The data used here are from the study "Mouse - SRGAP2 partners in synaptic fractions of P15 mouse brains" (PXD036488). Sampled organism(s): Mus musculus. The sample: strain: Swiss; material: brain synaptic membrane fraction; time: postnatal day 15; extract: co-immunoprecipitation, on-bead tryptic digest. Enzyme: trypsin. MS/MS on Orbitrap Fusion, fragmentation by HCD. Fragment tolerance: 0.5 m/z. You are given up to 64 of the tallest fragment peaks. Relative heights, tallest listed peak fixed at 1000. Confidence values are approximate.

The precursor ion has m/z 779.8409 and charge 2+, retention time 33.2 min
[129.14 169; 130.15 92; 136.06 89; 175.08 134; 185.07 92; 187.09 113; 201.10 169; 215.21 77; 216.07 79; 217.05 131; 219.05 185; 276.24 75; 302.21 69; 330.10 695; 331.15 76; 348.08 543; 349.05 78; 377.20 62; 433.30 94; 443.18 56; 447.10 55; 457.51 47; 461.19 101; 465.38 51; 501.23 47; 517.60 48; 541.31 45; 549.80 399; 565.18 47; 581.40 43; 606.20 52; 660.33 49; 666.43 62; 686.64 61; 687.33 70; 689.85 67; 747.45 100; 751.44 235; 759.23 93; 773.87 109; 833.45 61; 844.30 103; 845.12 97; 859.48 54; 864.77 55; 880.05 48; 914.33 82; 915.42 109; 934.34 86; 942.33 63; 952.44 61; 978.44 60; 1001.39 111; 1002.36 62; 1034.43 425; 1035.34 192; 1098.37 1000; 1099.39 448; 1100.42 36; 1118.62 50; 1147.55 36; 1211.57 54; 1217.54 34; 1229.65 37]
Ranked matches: {"MSELPSYGEM(ox)AAEK": 0.99}
PTMs: oxidation on M10 | Molecular formula: C65H103N15O25S2 | Mass error: -1.2 ppm | Share of listed intensity explained: 56% | Cleavages seen: 8 of 13 | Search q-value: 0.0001 | Source protein: EH domain-binding protein 1 (Ehbp1, Q69ZW3) | Species: Mus musculus | Precursor neutral mass: 1557.667 Da
Annotated peaks:
129.14: y1-H2O
136.06: Imm-Y
201.10: b2-H2O
219.05: b2
276.24: y2
330.10: b3-H2O
348.08: b3
443.18: b4-H2O
461.19: b4
501.23: y9++
549.80: y10++
565.18: y5
606.20: y11++
751.44: y7
914.33: y8
1001.39: y9
1002.36: y9 isotope
1098.37: y10
1099.39: y10 isotope
1211.57: y11